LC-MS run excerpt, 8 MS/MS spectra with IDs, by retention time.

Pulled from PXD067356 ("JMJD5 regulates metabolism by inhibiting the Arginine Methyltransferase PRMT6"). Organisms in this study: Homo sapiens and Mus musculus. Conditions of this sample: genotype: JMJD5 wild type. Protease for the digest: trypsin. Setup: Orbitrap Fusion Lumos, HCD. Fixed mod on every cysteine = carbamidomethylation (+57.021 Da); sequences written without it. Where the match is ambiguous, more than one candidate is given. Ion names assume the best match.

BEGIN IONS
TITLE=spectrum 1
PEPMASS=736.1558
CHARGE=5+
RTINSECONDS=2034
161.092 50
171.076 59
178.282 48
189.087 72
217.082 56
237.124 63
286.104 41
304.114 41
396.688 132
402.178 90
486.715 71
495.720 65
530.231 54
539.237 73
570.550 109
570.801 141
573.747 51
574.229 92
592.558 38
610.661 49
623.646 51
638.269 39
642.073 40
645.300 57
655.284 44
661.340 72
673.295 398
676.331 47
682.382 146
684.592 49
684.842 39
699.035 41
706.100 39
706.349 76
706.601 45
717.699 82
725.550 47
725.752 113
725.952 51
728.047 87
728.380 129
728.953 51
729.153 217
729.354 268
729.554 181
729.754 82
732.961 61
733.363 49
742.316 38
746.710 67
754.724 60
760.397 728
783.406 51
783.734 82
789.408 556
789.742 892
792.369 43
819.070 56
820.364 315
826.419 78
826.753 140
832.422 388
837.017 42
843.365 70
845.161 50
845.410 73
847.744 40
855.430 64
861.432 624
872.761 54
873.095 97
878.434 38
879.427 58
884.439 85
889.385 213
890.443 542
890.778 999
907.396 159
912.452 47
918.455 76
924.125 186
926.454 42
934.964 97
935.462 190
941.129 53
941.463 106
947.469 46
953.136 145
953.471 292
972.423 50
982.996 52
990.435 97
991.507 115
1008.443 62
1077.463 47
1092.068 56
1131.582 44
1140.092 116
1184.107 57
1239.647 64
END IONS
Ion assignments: 161.092 -> int ST-28 | 171.076 -> int ST-18 | 189.087 -> int ST | 217.082 -> int SE | 237.124 -> a2 | 286.104 -> int SSE-18 | 304.114 -> int SSE | 402.178 -> b3 | 495.720 -> b9-18^2 | 539.237 -> b10-18^2 | 574.229 -> b5 | 623.646 -> y16^3 | 645.300 -> a6 | 655.284 -> b6-18 | 661.340 -> y17^3 | 673.295 -> b6 | 682.382 -> y11^2 | 699.035 -> y18^3 | 728.047 -> y19^3 | 728.380 -> y19^3+i | 760.397 -> y20^3 | 783.406 -> y13^2 | 789.408 -> y21^3 | 789.742 -> y21^3+i | 792.369 -> a7 | 820.364 -> b7 | 832.422 -> y22^3 | 861.432 -> y23^3 | 889.385 -> b8-18 | 890.443 -> y24^3 | 890.778 -> y24^3+i | 907.396 -> b8 | 924.125 -> y25^3 | 926.454 -> y16-17^2 | 934.964 -> y16^2 | 935.462 -> y16^2+i | 953.136 -> y26^3 | 953.471 -> y26^3+i | 982.996 -> y17-17^2 | 990.435 -> b9-18 | 991.507 -> y17^2 | 1008.443 -> b9 | 1077.463 -> b10-18 | 1131.582 -> y20-17^2 | 1140.092 -> y20^2
Rank 1: TYHGDVFSTSSESPSIISSESDFRQVRRSEASK (prob. 99%)
Mass error: +0.7 ppm
Backbone bonds with an ion: 16 of 32
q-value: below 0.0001

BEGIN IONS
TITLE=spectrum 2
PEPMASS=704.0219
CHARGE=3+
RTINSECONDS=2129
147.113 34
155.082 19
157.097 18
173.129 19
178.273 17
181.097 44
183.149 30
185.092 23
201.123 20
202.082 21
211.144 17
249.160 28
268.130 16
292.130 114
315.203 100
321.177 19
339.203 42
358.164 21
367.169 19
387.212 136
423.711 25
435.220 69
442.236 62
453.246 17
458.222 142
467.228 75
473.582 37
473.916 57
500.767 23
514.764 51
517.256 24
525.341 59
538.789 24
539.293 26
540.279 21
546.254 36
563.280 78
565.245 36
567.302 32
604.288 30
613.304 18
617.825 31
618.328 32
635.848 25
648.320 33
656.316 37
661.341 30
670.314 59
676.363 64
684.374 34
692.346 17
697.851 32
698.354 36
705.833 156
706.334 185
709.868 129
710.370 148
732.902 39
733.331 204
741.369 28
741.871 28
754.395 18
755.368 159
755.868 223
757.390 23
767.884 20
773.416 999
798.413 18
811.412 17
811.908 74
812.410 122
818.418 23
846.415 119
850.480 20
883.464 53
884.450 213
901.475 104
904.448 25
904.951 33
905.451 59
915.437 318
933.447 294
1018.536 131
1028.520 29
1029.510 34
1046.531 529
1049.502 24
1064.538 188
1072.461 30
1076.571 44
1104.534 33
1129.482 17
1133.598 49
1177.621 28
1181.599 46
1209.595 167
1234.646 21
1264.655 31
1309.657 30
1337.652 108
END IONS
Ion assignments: 147.113 -> y1 | 173.129 -> int LS-28 | 183.149 -> int PL-28 | 201.123 -> int LS | 202.082 -> int NS | 211.144 -> int PL | 292.130 -> int YQ | 321.177 -> y3 | 339.203 -> int QPL | 358.164 -> b6-18^2 | 367.169 -> b6^2 | 387.212 -> y7^2 | 423.711 -> b7^2 | 435.220 -> y4 | 442.236 -> y8-18^2 | 453.246 -> int PLQN | 458.222 -> b8-18^2 | 467.228 -> b8^2 | 514.764 -> b9-18^2 | 517.256 -> b4 | 540.279 -> int PLQNS | 546.254 -> y5-17 | 563.280 -> y5 | 604.288 -> b5 | 676.363 -> y6 | 698.354 -> precursor-17^3 | 733.331 -> b6 | 773.416 -> y7 | 818.418 -> a7 | 846.415 -> b7 | 883.464 -> y8-18 | 884.450 -> y8-17 | 901.475 -> y8 | 905.451 -> a8 | 915.437 -> b8-18 | 933.447 -> b8 | 1018.536 -> a9 | 1028.520 -> b9-18 | 1029.510 -> b9-17 | 1046.531 -> b9 | 1064.538 -> y9 | 1177.621 -> y10 | 1181.599 -> a10 | 1209.595 -> b10 | 1264.655 -> y11 | 1309.657 -> a11 | 1337.652 -> b11
Rank 1: RLSCSELSLYQPLQNSSK (prob. 99%)
Mass error: -4.1 ppm
Backbone bonds with an ion: 13 of 17
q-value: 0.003
Further peaks fit a co-eluting peptide: DHRFEYSHGPIAVLANSSDPSTGPESTHPLPAK [z=5] - 315.203 -> y3 | 525.341 -> y5 | 850.480 -> y8 | 1072.461 -> b8 | 1076.571 -> y10 | 1129.482 -> b9 | 1133.598 -> y11 | 1234.646 -> y12

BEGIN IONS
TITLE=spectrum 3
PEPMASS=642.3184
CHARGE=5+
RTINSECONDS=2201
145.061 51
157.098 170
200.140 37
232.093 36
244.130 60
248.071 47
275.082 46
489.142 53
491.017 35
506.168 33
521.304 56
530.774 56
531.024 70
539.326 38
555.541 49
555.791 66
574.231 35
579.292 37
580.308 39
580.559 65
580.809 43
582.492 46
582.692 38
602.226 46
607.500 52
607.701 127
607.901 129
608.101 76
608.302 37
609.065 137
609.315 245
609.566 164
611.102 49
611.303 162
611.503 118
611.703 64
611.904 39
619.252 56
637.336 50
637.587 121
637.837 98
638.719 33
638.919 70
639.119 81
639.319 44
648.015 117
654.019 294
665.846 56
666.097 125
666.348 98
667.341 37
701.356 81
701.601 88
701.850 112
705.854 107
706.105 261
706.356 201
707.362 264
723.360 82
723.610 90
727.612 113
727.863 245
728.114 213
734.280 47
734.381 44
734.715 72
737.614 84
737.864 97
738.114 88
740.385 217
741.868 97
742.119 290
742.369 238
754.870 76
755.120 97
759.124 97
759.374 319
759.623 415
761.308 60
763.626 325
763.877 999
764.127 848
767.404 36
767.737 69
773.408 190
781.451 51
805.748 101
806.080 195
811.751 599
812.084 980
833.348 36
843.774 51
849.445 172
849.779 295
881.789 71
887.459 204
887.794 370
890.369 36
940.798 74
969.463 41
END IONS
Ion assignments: 157.098 -> b2 | 244.130 -> b3 | 521.304 -> y14^3 | 539.326 -> y10^2 | 611.102 -> y28^5 | 611.303 -> y28^5+i | 611.503 -> y28^5+2i | 611.703 -> y28^5+3i | 638.719 -> precursor-18^5 | 638.919 -> precursor-17^5 | 639.119 -> precursor-17^5+i | 639.319 -> precursor-17^5+2i | 654.019 -> y18^3 | 707.362 -> y19^3 | 740.385 -> y20^3 | 773.408 -> y21^3 | 781.451 -> y14^2 | 811.751 -> y22^3 | 812.084 -> y22^3+i | 849.445 -> y23^3 | 849.779 -> y23^3+i | 887.459 -> y24^3 | 887.794 -> y24^3+i | 890.369 -> b9 | 940.798 -> y25^3
Rank 1: GVSGSCNIDVVCPEGDGRRDIIRAVGAYSK (prob. 90%)
Mass error: -0.1 ppm
Backbone bonds with an ion: 12 of 29
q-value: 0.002

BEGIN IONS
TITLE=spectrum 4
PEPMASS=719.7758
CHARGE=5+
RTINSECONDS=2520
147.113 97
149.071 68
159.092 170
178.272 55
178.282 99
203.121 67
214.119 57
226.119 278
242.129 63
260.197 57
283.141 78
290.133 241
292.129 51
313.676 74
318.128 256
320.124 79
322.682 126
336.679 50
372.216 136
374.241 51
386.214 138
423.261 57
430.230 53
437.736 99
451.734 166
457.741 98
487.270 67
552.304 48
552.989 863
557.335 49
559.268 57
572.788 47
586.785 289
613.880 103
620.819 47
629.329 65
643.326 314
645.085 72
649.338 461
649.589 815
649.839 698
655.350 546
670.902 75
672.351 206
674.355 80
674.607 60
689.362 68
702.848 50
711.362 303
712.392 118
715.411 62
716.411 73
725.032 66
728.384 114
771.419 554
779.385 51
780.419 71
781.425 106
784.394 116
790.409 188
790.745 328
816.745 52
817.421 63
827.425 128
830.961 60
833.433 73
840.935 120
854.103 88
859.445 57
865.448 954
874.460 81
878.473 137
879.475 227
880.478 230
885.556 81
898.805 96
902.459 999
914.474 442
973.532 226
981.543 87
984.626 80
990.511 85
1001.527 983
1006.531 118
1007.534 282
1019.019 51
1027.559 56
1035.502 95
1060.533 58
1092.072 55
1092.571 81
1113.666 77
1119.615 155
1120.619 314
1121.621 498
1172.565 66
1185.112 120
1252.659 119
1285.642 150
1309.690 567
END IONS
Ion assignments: 147.113 -> y1 | 159.092 -> imm. W | 260.197 -> y2 | 283.141 -> int PGQ | 336.679 -> b5^2 | 386.214 -> b6^2 | 423.261 -> y3 | 451.734 -> b7^2 | 457.741 -> y7^2 | 552.304 -> y4 | 559.268 -> b4 | 655.350 -> y11^2 | 672.351 -> b5 | 689.362 -> y5 | 725.032 -> b18^3 | 728.384 -> y19^3 | 771.419 -> b6 | 780.419 -> y13^2 | 790.409 -> y20^3 | 790.745 -> y20^3+i | 817.421 -> y6 | 865.448 -> y22^3 | 874.460 -> a7 | 880.478 -> y15^2 | 902.459 -> b7 | 914.474 -> y7 | 973.532 -> a8 | 1001.527 -> b8 | 1027.559 -> y8 | 1092.072 -> y19^2 | 1092.571 -> y19^2+i | 1185.112 -> y20^2 | 1309.690 -> y11
Rank 1: EIRCIVMVPQWGTHQTVHLPGQLPQHEYLK (prob. 99%)
Mass error: +1.1 ppm
Backbone bonds with an ion: 19 of 29
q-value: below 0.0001
Further peaks fit a co-eluting peptide: WMIQYNNLNLK [z=2] - 318.128 -> b2 | 374.241 -> y3 | 715.411 -> y6 | 878.473 -> y7 | 1006.531 -> y8 | 1119.615 -> y9

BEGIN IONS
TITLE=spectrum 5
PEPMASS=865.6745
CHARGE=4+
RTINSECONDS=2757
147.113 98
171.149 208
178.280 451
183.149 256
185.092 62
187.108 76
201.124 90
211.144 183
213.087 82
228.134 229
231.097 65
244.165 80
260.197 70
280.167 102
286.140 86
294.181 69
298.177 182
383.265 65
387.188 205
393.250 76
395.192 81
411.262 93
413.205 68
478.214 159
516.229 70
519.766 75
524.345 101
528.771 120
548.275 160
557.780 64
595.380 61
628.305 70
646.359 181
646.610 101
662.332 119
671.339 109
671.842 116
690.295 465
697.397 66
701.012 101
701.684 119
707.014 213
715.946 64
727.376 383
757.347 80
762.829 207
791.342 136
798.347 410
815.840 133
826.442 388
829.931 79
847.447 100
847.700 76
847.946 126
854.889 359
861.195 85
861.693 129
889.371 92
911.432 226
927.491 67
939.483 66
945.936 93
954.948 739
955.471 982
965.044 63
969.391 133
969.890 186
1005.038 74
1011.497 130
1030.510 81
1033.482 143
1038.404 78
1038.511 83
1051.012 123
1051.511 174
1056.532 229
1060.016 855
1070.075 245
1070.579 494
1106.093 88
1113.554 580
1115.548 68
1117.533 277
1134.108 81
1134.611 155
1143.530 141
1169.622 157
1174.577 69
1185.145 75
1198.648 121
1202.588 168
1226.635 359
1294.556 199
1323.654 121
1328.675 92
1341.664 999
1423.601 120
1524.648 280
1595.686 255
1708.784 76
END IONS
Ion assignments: 147.113 -> y1 | 171.149 -> a2 | 183.149 -> int PL-28 | 185.092 -> int DP-28 | 201.124 -> int LS | 211.144 -> int PL | 213.087 -> int DP | 228.134 -> int VQ | 231.097 -> y4-17^2 | 280.167 -> int PLS-18 | 286.140 -> int GLD | 298.177 -> int PLS | 387.188 -> int VETG | 411.262 -> int PLSL | 413.205 -> int DPLS | 478.214 -> y4 | 519.766 -> b9-18^2 | 524.345 -> int PLSLL | 528.771 -> b9^2 | 548.275 -> b10-18^2 | 595.380 -> int PLSLLA | 662.332 -> b12-18^2 | 671.339 -> b12^2 | 671.842 -> b12^2+i | 690.295 -> y6 | 707.014 -> y20^3 | 727.376 -> b6 | 762.829 -> y14^2 | 791.342 -> y7 | 798.347 -> y15^2 | 826.442 -> b7 | 854.889 -> y16^2 | 911.432 -> y17^2 | 945.936 -> y18-18^2 | 954.948 -> y18^2 | 1011.497 -> y19^2 | 1033.482 -> y10 | 1051.012 -> y20-18^2 | 1051.511 -> y20-17^2 | 1056.532 -> b9 | 1060.016 -> y20^2 | 1113.554 -> b10 | 1117.533 -> y21^2 | 1198.648 -> a11 | 1202.588 -> y23^2 | 1226.635 -> b11 | 1294.556 -> y12 | 1323.654 -> b12-18 | 1341.664 -> b12 | 1423.601 -> y13 | 1524.648 -> y14 | 1595.686 -> y15 | 1708.784 -> y16
Rank 1: VVQREDVETGLDPLSLLATECTGGKTPDSEDK (prob. 99%)
Mass error: -1.0 ppm
Backbone bonds with an ion: 19 of 31
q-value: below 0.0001

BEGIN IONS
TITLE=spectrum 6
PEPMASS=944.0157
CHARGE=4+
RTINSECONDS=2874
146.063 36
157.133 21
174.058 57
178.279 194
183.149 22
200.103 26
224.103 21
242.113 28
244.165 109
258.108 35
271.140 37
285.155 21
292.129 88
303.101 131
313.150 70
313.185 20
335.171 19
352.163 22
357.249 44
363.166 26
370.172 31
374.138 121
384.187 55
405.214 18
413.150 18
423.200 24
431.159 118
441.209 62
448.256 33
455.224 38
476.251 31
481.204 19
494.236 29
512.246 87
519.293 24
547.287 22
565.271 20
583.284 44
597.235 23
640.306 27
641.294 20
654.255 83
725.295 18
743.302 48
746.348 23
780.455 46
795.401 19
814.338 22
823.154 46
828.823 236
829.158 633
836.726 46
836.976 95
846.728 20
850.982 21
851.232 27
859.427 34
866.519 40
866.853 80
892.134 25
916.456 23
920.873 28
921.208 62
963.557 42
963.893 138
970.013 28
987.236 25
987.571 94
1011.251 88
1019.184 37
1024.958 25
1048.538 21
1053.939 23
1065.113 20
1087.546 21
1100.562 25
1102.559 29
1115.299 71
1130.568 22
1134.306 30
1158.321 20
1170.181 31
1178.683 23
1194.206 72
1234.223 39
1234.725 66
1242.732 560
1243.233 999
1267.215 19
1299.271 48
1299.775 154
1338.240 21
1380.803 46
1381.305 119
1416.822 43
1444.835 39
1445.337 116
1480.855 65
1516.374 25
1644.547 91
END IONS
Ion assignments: 146.063 -> a1 | 174.058 -> b1 | 200.103 -> int GAA | 224.103 -> int GPS-18 | 242.113 -> int GPS | 258.108 -> int EAG | 271.140 -> int GAAA | 292.129 -> int GAY | 303.101 -> b2 | 313.150 -> int AGPS | 357.249 -> y3 | 363.166 -> int AGAY | 374.138 -> b3 | 384.187 -> int PSGAA | 405.214 -> int GAYL | 413.150 -> b4-18 | 431.159 -> b4 | 455.224 -> int PSGAAA | 597.235 -> b6-18 | 654.255 -> b7-18 | 725.295 -> b8-18 | 743.302 -> b8 | 814.338 -> b9 | 828.823 -> y23^3 | 829.158 -> y23^3+i | 866.519 -> y24^3 | 866.853 -> y24^3+i | 920.873 -> y25^3 | 921.208 -> y25^3+i | 963.557 -> y27^3 | 963.893 -> y27^3+i | 987.236 -> y28^3 | 1194.206 -> y22^2 | 1234.223 -> y23-17^2 | 1234.725 -> y23-17^2+i | 1242.732 -> y23^2 | 1243.233 -> y23^2+i | 1299.271 -> y24^2 | 1380.803 -> y25^2 | 1381.305 -> y25^2+i | 1444.835 -> y27^2 | 1445.337 -> y27^2+i
Rank 1: (ac)-MEAGPSGAAAGAYLPPLQQVFQAPRRPGIGTVGKPIK (prob. 90%)
Mass error: +2.4 ppm
Backbone bonds with an ion: 12 of 36
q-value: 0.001

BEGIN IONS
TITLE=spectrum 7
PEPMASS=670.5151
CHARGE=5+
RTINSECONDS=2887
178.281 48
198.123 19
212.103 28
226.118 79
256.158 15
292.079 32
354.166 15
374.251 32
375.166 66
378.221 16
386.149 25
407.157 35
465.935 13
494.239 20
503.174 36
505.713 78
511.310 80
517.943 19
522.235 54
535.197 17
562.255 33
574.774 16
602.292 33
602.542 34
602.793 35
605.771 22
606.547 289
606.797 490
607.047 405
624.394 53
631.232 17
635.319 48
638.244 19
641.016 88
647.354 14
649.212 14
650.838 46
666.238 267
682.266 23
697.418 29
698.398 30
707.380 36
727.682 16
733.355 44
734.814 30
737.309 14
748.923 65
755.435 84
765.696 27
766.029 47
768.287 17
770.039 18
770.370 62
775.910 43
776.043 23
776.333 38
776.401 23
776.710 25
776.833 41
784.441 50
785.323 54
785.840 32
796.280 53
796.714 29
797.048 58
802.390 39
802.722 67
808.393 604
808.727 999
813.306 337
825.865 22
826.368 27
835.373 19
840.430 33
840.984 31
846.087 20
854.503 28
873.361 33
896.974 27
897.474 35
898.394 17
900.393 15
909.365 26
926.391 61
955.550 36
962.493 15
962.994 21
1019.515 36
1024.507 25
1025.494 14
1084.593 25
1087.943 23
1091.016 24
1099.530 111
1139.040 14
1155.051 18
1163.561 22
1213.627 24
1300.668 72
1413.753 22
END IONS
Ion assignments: 256.158 -> y4^2 | 292.079 -> b2 | 374.251 -> y3 | 375.166 -> int PNY | 378.221 -> y6^2 | 386.149 -> int PQC | 503.174 -> b4 | 511.310 -> y4 | 522.235 -> int PNYF | 535.197 -> int CPNY | 624.394 -> y5 | 631.232 -> int PQCNM | 635.319 -> int PNYFI | 638.244 -> a5 | 649.212 -> b5-17 | 650.838 -> y11^2 | 666.238 -> b5 | 707.380 -> y12^2 | 733.355 -> y18^3 | 755.435 -> y6 | 775.910 -> y13^2 | 776.043 -> y19^3 | 796.280 -> b6-17 | 808.393 -> y20^3 | 808.727 -> y20^3+i | 813.306 -> b6 | 840.430 -> y14^2 | 846.087 -> y21^3 | 854.503 -> y7 | 896.974 -> y15^2 | 897.474 -> y15^2+i | 898.394 -> a7 | 909.365 -> b7-17 | 926.391 -> b7 | 955.550 -> y8 | 962.493 -> y16^2 | 962.994 -> y16^2+i | 1019.515 -> y17^2 | 1084.593 -> y9 | 1091.016 -> y18-17^2 | 1099.530 -> y18^2 | 1155.051 -> y19-17^2 | 1163.561 -> y19^2 | 1213.627 -> y10 | 1300.668 -> y11 | 1413.753 -> y12
Rank 1: MCPNYFIPQCNMLEHLSEETVMLHARK (prob. 99%)
Mass error: +0.3 ppm
Backbone bonds with an ion: 22 of 26
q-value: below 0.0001

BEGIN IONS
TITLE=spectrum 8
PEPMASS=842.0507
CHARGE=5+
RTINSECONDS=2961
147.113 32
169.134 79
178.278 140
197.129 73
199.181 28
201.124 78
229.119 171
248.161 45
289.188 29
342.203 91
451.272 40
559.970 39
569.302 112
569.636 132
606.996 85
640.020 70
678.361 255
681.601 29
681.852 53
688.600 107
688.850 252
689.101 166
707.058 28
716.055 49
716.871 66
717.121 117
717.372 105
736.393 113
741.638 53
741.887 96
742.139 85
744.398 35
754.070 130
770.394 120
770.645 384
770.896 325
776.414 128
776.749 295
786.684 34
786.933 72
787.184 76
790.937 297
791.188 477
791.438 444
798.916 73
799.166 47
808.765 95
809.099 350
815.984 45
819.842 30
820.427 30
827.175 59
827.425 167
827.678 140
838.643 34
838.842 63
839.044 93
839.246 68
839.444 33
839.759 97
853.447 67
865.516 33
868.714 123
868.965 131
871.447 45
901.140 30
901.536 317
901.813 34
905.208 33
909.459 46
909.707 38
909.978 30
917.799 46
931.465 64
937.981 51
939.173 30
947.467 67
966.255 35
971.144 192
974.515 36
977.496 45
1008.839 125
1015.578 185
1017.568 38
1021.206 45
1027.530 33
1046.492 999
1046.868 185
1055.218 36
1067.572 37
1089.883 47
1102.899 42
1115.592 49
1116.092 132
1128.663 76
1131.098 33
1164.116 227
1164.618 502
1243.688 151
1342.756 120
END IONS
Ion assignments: 147.113 -> y1 | 248.161 -> y2 | 451.272 -> y9^2 | 838.643 -> precursor-17^5 | 838.842 -> precursor-17^5+i | 839.044 -> precursor-17^5+2i | 839.246 -> precursor-17^5+3i | 839.759 -> b24^3 | 901.536 -> y9 | 917.799 -> b26^3 | 931.465 -> b9 | 1015.578 -> y10 | 1046.492 -> b10 | 1128.663 -> y11 | 1243.688 -> y12 | 1342.756 -> y13
Rank 1: DAREAGFALDPRQASAFRVVSNSAPHLVDINPSSGLLVTK (prob. 90%)
Mass error: +4.5 ppm
Backbone bonds with an ion: 11 of 39
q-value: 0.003